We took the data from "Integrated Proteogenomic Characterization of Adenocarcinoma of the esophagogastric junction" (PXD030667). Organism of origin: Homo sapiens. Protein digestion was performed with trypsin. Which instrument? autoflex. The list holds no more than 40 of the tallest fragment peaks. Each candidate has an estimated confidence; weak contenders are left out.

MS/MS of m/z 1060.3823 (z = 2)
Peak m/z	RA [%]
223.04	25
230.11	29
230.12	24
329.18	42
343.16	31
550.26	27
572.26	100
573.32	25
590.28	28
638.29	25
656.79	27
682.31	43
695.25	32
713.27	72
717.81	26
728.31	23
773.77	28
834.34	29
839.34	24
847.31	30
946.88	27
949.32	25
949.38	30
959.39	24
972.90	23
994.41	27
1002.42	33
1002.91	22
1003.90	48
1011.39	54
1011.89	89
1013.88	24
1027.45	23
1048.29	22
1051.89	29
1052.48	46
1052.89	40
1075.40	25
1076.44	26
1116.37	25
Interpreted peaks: 590.28: y5; 834.34: y7; 949.38: y8; 1116.37: y9; 230.12: b2; 329.18: b3; 572.26: b5; 1075.40: y10-98; 847.31: y15-98^2; 1011.39: prec-98^2; 1051.89: prec-17^2; 343.16: int. VQD; 1011.89: prec-98^2+i
Putative peptide: TQVQDMDEGS(ph)DDEEEGQK (85%)
Mass error: -3.4 ppm
Cleavages seen: 7 of 17
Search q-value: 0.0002
Protein match: Splicing factor 3A subunit 1 (SF3A1, Q15459)
Location: 350-367
Specificity: one end was not made by the enzyme